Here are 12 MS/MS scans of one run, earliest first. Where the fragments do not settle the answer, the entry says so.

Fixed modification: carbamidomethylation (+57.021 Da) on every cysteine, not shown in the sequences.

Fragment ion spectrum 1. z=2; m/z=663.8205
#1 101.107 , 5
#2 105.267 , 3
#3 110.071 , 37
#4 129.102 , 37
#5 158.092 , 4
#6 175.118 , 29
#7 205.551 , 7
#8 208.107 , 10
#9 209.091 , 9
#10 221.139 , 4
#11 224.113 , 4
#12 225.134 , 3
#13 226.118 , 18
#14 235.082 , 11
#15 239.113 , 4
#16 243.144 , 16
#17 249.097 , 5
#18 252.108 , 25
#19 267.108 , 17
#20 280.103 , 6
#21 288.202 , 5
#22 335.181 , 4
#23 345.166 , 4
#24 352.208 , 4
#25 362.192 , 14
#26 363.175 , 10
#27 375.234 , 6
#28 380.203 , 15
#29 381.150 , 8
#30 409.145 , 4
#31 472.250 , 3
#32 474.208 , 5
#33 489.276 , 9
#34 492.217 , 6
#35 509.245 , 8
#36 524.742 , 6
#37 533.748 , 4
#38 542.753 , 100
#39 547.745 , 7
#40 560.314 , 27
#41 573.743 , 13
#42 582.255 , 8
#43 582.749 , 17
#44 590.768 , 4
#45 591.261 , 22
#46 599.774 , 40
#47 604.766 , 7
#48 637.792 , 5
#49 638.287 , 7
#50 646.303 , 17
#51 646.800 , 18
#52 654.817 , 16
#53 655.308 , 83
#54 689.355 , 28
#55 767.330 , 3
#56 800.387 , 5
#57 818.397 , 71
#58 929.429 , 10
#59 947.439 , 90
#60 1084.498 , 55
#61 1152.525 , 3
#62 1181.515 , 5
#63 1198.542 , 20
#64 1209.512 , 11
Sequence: KNHEEEANSLR
Assignment confidence: likely, 75%
Not ruled out: other - unlikely, 25%
Fragment matches:
101.107	a1
110.071	Imm-H
158.092	y1-NH3
175.118	y1
224.113	internal NH-CO
225.134	b2-H2O
226.118	b2-NH3
239.113	internal HE-CO
243.144	b2
249.097	internal HE-H2O
252.108	internal NH
267.108	internal HE
288.202	y2
352.208	a3
362.192	b3-H2O
363.175	b3-NH3
375.234	y3
380.203	b3
381.150	internal NHE
472.250	y4-NH3
489.276	y4
492.217	b4-NH3
509.245	b4
533.748	y9-H2O²⁺
542.753	y9²⁺
560.314	y5
590.768	y10-H2O²⁺
591.261	y10-NH3²⁺
599.774	y10²⁺
638.287	b5
654.817	prec-H2O²⁺
655.308	prec-NH3²⁺
689.355	y6
767.330	b6
800.387	y7-H2O
818.397	y7
929.429	y8-H2O
947.439	y8
1084.498	y9
1152.525	b10
1181.515	y10-NH3
1198.542	y10

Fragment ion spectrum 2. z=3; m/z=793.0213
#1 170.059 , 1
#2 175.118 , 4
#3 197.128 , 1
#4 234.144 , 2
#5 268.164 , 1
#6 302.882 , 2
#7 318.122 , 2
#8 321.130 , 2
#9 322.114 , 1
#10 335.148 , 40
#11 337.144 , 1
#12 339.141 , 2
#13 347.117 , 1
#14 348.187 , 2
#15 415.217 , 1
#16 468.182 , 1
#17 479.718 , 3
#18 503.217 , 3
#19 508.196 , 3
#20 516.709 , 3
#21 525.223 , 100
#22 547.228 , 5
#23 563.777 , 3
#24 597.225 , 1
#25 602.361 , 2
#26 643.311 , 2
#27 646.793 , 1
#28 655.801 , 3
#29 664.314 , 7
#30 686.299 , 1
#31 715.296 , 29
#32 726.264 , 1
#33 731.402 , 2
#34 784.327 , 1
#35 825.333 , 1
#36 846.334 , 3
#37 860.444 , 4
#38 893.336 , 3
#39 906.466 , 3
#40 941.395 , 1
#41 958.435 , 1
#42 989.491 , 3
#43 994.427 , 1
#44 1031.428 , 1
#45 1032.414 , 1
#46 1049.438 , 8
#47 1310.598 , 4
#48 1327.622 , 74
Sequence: no confident match

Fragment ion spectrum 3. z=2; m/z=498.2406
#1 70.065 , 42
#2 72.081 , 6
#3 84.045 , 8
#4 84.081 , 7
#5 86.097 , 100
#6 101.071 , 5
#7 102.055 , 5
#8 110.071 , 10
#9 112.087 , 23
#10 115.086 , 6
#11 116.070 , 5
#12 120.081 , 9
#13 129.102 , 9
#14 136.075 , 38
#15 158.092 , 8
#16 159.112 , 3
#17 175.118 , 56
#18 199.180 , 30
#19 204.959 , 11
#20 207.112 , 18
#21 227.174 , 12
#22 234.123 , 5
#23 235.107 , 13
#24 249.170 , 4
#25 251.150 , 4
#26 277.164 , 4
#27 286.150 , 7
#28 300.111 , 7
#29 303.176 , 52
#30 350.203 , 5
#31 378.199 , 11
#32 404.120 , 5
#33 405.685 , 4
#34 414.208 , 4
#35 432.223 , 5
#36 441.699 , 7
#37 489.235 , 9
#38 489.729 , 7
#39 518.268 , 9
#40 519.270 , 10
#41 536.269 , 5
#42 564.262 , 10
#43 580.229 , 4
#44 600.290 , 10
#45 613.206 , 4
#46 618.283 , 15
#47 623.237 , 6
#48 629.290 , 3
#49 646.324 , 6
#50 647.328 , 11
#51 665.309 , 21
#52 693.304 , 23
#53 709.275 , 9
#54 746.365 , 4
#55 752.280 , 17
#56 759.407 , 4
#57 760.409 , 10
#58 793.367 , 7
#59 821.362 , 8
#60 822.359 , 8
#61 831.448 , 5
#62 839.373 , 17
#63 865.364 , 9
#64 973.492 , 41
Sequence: LLEGEEQR with a sodium ion in place of a proton (+21.982 Da); the site is not settled
Assignment confidence: probable, 90%
Fragment matches:
84.045	Imm-E-H2O
86.097	Imm-L/I
101.071	Imm-Q
102.055	Imm-E
112.087	Imm-R-NH3
158.092	y1-NH3
175.118	y1
199.180	a2
227.174	b2
286.150	y2-NH3
303.176	y2
350.203	a3
378.199	b3
414.208	y3-H2O
432.223	y3
441.699	y7²⁺
489.235	prec-H2O²⁺
489.729	prec-NH3²⁺
536.269	a5
564.262	b5
618.283	y5
665.309	a6
693.304	b6
752.280	y6-NH3
793.367	a7
821.362	b7
822.359	b7 iso1
865.364	y7-NH3

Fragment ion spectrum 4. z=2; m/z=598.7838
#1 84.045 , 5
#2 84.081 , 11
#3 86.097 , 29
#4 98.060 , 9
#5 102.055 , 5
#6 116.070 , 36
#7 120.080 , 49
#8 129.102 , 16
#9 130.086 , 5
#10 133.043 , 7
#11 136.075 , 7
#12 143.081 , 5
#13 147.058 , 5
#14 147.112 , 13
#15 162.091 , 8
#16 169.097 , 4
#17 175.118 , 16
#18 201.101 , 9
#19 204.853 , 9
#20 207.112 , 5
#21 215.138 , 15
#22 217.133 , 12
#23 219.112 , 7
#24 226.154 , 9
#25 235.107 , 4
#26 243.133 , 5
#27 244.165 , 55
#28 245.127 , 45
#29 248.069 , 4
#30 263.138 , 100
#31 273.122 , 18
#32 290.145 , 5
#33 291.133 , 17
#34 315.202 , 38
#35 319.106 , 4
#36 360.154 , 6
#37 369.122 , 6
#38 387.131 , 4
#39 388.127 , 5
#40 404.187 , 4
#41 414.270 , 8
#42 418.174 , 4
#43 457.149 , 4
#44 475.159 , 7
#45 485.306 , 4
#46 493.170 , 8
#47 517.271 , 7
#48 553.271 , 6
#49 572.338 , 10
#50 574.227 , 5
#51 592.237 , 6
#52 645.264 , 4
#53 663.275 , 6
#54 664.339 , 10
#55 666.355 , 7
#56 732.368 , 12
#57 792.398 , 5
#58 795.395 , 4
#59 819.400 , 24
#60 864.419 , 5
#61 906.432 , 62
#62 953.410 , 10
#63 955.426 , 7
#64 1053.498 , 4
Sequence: [Acetyl]-TFSSCSAVAPK
Assignment confidence: probable, 85%
Not ruled out: other - unlikely, 15%
Modified residues: acetylation on the N-terminus
Fragment matches:
84.081	Imm-K-NH3
116.070	a1
120.080	Imm-F
129.102	y1-H2O
130.086	y1-NH3
133.043	Imm-C(cam)
147.112	y1
169.097	internal AP
207.112	internal FS-CO
226.154	y2-H2O
235.107	internal FS
244.165	y2
248.069	internal SC
263.138	a2
273.122	b2-H2O
291.133	b2
315.202	y3
319.106	internal CSA
360.154	b3-H2O
414.270	y4
418.174	internal CSAV
485.306	y5
572.338	y6
732.368	y7
819.400	y8
906.432	y9
1053.498	y10

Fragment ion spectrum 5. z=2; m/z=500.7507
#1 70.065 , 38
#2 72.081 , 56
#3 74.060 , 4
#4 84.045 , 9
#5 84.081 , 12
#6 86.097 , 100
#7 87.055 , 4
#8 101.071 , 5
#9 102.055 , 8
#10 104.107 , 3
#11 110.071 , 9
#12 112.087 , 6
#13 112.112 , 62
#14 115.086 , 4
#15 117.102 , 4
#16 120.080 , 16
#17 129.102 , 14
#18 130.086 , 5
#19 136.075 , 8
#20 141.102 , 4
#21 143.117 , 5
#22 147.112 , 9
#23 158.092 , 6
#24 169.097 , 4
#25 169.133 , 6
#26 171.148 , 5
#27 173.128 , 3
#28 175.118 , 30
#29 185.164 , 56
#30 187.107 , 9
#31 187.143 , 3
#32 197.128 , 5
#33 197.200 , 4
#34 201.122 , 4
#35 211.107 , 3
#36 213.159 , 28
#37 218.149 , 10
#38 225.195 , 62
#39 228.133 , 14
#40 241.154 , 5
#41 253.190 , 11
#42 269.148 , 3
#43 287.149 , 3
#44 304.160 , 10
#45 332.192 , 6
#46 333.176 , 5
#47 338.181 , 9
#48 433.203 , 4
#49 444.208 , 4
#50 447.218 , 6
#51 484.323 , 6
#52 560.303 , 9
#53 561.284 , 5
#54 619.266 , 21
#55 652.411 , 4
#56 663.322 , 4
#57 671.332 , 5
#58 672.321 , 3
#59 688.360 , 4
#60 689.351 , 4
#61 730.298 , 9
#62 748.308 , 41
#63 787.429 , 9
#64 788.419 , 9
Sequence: [Delta:H(2)C(2)]-LLEGEEER
Assignment confidence: likely, 80%
Not ruled out: other - unlikely, 20%
Fragment matches:
84.045	Imm-E-H2O
86.097	Imm-L/I
102.055	Imm-E
112.087	Imm-R-NH3
112.112	a1
158.092	y1-NH3
175.118	y1
225.195	a2
253.190	b2
304.160	y2
433.203	y3
619.266	y5
730.298	y6-H2O
748.308	y6

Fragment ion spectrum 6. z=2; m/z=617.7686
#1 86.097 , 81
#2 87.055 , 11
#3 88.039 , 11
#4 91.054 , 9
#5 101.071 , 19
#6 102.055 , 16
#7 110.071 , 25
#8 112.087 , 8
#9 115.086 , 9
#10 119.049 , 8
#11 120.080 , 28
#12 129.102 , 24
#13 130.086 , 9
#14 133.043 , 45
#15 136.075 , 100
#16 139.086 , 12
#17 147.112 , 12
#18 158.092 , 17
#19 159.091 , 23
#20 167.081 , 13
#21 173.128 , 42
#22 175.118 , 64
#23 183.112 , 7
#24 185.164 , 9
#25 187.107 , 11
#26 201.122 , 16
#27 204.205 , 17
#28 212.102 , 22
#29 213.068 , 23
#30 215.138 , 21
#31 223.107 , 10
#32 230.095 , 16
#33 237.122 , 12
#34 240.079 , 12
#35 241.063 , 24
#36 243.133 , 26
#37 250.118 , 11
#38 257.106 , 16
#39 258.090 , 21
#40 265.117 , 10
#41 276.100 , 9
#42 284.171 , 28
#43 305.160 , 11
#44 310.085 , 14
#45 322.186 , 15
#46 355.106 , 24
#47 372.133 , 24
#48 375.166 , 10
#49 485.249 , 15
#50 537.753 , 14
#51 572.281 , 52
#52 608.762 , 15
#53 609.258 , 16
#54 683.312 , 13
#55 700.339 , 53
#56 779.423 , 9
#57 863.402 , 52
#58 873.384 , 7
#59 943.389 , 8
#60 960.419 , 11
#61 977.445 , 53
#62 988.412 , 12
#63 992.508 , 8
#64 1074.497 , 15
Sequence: CPNYQSYFR
Assignment confidence: confident, 99%
Modified residues: only the fixed ones
Termini: one end was not made by the enzyme
Fragment matches:
87.055	Imm-N
101.071	Imm-Q
112.087	Imm-R-NH3
120.080	Imm-F
133.043	a1
136.075	Imm-Y
158.092	y1-NH3
175.118	y1
212.102	internal PN
230.095	a2
240.079	b2-H2O
258.090	b2
305.160	y2-NH3
322.186	y2
355.106	b3-NH3
372.133	b3
375.166	internal PNY
485.249	y3
537.753	y8²⁺
572.281	y4
608.762	prec-H2O²⁺
609.258	prec-NH3²⁺
683.312	y5-NH3
700.339	y5
863.402	y6
960.419	y7-NH3
977.445	y7
1074.497	y8

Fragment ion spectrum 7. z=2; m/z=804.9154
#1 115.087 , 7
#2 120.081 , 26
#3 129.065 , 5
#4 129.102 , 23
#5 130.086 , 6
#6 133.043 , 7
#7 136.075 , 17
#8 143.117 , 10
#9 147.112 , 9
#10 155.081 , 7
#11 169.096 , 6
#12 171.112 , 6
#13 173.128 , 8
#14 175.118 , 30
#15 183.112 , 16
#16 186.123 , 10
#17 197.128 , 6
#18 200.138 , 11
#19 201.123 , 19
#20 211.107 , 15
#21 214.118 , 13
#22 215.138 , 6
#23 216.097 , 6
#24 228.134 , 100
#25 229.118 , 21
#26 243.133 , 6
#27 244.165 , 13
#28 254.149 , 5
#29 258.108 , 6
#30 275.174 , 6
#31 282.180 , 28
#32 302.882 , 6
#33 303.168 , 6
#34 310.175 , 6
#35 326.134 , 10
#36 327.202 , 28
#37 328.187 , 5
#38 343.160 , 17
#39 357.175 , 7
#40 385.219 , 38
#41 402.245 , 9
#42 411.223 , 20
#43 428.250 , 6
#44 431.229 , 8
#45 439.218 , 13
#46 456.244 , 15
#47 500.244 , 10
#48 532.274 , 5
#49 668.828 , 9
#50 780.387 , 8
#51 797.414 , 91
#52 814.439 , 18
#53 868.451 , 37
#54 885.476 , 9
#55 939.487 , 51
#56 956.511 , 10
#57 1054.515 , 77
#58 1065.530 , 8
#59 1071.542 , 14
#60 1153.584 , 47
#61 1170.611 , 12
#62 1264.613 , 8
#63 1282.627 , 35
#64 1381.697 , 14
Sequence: no reliable match

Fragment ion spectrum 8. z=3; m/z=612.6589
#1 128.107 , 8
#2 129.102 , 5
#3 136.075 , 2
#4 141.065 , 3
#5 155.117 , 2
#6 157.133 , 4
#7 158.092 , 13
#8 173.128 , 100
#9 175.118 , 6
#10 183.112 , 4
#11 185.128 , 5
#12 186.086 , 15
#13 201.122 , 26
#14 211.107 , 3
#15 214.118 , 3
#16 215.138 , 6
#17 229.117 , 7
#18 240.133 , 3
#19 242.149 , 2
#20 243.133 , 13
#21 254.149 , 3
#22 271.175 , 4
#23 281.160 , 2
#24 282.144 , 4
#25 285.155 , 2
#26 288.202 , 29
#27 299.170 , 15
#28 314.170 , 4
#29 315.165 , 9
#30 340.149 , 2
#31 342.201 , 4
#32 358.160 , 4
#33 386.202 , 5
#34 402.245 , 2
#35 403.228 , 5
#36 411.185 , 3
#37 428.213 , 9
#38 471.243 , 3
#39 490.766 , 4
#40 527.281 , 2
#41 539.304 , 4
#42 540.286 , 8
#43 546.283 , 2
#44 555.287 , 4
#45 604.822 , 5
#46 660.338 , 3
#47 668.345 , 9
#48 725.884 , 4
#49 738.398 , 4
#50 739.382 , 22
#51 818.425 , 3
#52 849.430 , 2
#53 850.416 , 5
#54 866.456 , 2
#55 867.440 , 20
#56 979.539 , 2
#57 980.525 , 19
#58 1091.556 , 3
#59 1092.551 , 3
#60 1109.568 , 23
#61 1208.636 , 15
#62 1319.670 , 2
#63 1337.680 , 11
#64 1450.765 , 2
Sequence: TVNALEVELQAQHN[Deamidated]LR
Assignment confidence: probable, 95%
Modified residues: deamidation on N14
Fragment matches:
157.133	internal AL-CO
158.092	y1-NH3
173.128	a2
175.118	y1
183.112	b2-H2O
185.128	internal AL
186.086	internal NA
201.122	b2
211.107	internal EV-H2O
214.118	internal VN
215.138	internal LE-CO
229.117	internal EV
242.149	internal LQ
243.133	internal LE
271.175	y2-NH3
285.155	internal VNA
288.202	y2
299.170	internal NAL
314.170	internal ALE
315.165	b3
340.149	internal EVE-H2O
342.201	internal LEV
358.160	internal EVE
386.202	b4
403.228	y3
428.213	internal NALE
471.243	internal LEVE
490.766	y8²⁺
540.286	y4
546.283	y9-H2O²⁺
555.287	y9²⁺
604.822	y10²⁺
660.338	y11-H2O²⁺
668.345	y5
725.884	y12²⁺
739.382	y6
818.425	y14²⁺
850.416	y7-NH3
867.440	y7
980.525	y8
1091.556	y9-H2O
1092.551	y9-H2O iso1
1109.568	y9
1208.636	y10
1319.670	y11-H2O
1337.680	y11
1450.765	y12

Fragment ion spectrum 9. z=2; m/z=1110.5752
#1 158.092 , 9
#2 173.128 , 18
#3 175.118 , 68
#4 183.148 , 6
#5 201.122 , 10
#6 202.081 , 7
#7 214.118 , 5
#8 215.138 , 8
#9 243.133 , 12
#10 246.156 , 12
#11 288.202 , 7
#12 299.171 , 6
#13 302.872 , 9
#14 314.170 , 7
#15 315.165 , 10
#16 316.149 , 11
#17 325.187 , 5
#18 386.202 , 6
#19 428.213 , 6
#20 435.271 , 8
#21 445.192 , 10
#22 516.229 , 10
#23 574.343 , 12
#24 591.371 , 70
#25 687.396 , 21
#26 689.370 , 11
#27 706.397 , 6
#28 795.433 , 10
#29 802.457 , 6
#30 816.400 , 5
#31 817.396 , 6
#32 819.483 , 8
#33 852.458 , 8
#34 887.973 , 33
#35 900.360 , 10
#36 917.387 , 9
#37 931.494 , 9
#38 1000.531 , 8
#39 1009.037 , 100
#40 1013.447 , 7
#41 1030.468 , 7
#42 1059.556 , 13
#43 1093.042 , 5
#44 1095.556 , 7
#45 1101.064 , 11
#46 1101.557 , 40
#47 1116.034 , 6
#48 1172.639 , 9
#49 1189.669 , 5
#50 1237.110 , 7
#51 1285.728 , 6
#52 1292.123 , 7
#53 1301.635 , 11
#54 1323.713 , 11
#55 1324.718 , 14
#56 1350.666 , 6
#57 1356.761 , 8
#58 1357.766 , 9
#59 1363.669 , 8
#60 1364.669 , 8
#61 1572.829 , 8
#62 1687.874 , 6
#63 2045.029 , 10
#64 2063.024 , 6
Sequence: SDLEANSEALIQEIDFLRR as its M+1 isotope
Assignment confidence: confident, 99%
Modified residues: none
Fragment matches:
158.092	y1-NH3
175.118	y1
202.081	internal NS
215.138	internal LE-CO
243.133	internal LE
314.170	internal LEA
316.149	b3
428.213	internal LEAN
445.192	b4
516.229	b5
574.343	y4-NH3
591.371	y4
687.396	y11²⁺
689.370	y5-NH3
706.397	y5
795.433	y13²⁺
802.457	y6-NH3
819.483	y6
852.458	y14²⁺
887.973	y15²⁺
900.360	b9-NH3
917.387	b9
931.494	y7-NH3
1000.531	y17-NH3²⁺
1009.037	y17²⁺
1013.447	b10-NH3
1030.468	b10
1059.556	y8-NH3
1101.064	prec-H2O²⁺
1101.557	prec-NH3²⁺
1172.639	y9-NH3
1189.669	y9
1285.728	y10-NH3
1356.761	y11-NH3
1357.766	y11-NH3 iso1
1572.829	y13-NH3
2045.029	b18

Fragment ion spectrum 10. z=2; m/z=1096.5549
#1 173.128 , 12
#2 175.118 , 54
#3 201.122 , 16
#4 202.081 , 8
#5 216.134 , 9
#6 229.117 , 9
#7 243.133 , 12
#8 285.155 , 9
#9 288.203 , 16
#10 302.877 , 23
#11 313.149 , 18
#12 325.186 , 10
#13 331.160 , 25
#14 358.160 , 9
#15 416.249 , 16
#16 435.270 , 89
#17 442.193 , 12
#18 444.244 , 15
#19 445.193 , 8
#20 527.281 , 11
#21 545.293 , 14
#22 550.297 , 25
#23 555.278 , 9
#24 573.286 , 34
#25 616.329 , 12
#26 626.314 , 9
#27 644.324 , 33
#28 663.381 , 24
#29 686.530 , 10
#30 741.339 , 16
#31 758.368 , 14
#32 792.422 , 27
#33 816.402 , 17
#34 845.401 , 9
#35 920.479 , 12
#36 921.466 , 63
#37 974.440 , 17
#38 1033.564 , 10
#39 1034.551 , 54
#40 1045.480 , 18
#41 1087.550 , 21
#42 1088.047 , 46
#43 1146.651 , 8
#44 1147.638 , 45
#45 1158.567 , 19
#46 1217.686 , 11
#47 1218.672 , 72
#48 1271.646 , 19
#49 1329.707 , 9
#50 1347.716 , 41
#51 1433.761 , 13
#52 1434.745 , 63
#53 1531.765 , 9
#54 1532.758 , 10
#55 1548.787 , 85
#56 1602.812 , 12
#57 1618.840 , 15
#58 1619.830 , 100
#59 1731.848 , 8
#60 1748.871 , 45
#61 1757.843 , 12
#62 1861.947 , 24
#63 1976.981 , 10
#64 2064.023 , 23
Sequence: KSDLEANSEALIQ[Deamidated]EIDFLR
Assignment confidence: confident, 99%
Modified residues: deamidation on Q13
Fragment matches:
175.118	y1
201.122	internal DL-CO
202.081	internal NS
216.134	b2
229.117	internal DL
243.133	internal LE
288.203	y2
313.149	b3-H2O
331.160	b3
358.160	internal DLE
416.249	a4
435.270	y3
444.244	b4
445.193	internal SDLE
545.293	a5
550.297	y4
555.278	b5-H2O
573.286	b5
616.329	a6
626.314	b6-H2O
644.324	b6
663.381	y5
741.339	b7-NH3
758.368	b7
792.422	y6
845.401	b8
921.466	y7
974.440	b9
1034.551	y8
1045.480	b10
1087.550	prec-H2O²⁺
1088.047	prec-NH3²⁺
1147.638	y9
1158.567	b11
1218.672	y10
1271.646	b12
1329.707	y11-H2O
1347.716	y11
1434.745	y12
1531.765	y13-NH3
1532.758	y13-NH3 iso1
1548.787	y13
1602.812	y14-NH3
1619.830	y14
1731.848	y15-NH3
1748.871	y15
1757.843	b16
1861.947	y16
1976.981	y17
2064.023	y18

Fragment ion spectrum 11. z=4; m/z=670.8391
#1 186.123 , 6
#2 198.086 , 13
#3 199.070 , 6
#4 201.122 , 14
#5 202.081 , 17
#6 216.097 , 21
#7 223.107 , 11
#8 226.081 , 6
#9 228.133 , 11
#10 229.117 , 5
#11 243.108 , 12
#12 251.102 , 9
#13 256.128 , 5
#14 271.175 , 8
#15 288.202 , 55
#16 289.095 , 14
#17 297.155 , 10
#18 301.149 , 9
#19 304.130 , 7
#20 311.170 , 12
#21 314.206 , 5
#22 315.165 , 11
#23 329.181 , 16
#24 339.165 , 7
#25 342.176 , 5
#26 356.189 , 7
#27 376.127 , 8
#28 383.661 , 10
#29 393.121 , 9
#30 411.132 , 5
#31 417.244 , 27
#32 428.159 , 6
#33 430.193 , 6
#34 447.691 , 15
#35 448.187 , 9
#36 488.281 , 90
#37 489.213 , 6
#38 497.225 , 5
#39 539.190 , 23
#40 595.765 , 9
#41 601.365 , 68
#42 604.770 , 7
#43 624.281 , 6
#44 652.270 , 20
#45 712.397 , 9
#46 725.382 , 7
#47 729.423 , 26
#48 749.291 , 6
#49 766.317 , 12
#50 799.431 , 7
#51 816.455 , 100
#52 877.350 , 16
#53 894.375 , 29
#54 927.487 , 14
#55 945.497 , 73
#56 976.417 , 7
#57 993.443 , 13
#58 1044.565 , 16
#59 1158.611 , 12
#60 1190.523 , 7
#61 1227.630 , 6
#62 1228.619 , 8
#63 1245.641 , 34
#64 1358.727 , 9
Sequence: YSCQLNQVQSLISNVESQLAEIR as its M+1 isotope
Assignment confidence: confident, 99%
Modified residues: only the fixed ones
Fragment matches:
198.086	internal QS-H2O
201.122	internal SL
202.081	internal SN
216.097	internal QS
223.107	a2
228.133	internal LN
229.117	internal VE
243.108	internal NQ
251.102	b2
271.175	y2-NH3
288.202	y2
289.095	internal CQ
297.155	internal VQS-H2O
301.149	internal SNV
311.170	internal QSL-H2O
314.206	internal SLI
315.165	internal VQS
329.181	internal QSL
342.176	internal NQV
356.189	internal QLN
376.127	internal SCQ
393.121	b3-H2O
411.132	b3
417.244	y3
430.193	internal SNVE
488.281	y4
489.213	internal SCQL
539.190	b4
601.365	y5
624.281	a5
652.270	b5
712.397	y6-NH3
729.423	y6
749.291	b6-NH3
766.317	b6
799.431	y7-NH3
816.455	y7
877.350	b7-NH3
894.375	b7
927.487	y8-H2O
945.497	y8
976.417	b8-NH3
993.443	b8
1044.565	y9
1158.611	y10
1190.523	b10-H2O
1227.630	y11-H2O
1228.619	y11-NH3
1245.641	y11
1358.727	y12

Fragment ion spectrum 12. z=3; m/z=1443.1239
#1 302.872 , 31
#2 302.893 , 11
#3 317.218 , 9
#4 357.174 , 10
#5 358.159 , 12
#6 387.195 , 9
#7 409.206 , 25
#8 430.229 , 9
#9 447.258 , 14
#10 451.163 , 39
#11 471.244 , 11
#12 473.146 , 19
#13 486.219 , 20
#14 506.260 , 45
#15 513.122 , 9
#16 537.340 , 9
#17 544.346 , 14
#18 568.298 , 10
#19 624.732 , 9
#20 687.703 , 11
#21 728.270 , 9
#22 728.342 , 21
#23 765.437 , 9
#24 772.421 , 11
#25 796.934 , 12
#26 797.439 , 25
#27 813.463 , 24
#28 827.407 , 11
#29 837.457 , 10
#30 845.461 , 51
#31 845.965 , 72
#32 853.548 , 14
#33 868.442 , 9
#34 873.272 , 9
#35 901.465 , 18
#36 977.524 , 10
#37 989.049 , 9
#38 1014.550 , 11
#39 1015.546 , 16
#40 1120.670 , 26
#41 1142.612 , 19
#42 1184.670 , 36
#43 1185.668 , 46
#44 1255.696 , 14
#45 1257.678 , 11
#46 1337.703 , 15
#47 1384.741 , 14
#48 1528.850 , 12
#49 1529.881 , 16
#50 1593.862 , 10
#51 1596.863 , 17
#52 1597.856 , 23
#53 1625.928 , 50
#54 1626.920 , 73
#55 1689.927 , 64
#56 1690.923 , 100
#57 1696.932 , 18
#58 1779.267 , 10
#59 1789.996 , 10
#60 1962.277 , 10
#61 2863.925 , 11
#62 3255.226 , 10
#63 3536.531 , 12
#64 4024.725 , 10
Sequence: VFLSPDLELQLQNVVQELDLEIVPPPVDPSM[Oxidation]PVILNIGK as its M+3 isotope
Assignment confidence: possible, 45%
Not ruled out: VFLSPDLELQLQ[Deamidated]NVVQELDLEIVPPPVDPSM[Oxidation]PVILNIGK as its M+2 isotope - unlikely, 35%; VFLSPDLELQLQN[Deamidated]VVQELDLEIVPPPVDPSM[Oxidation]PVILNIGK as its M+2 isotope - unlikely, 5%; other - unlikely, 15%
Fragment matches for the leading candidate:
317.218	y3
357.174	internal VQE
358.159	internal DLE
409.206	internal PPVD
447.258	b4
471.244	internal DLEL
486.219	internal QELD
506.260	internal PPPVD
537.340	internal PVILN
544.346	y5
568.298	internal PDLEL
772.421	b7
796.934	y15²⁺
797.439	y15²⁺ iso1
813.463	y16-CH4SO²⁺
845.461	y16²⁺
845.965	y16²⁺ iso1
853.548	y8
901.465	b8
1014.550	b9
1015.546	b9 iso1
1120.670	y11-CH4SO
1142.612	b10
1184.670	y11
1185.668	y11 iso1
1255.696	b11
1596.863	b14
1597.856	b14 iso1
1625.928	y16-CH4SO
1626.920	y16-CH4SO iso1
1689.927	y16
1690.923	y16 iso1

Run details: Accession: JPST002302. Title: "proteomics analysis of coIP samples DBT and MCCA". organism=Mus musculus. Recorded for this sample: genotype: wild type; treatment: anti-MCCA antibody pull-down. For digestion, trypsin was used. Acquisition details: instrument Q Exactive, fragmentation HCD.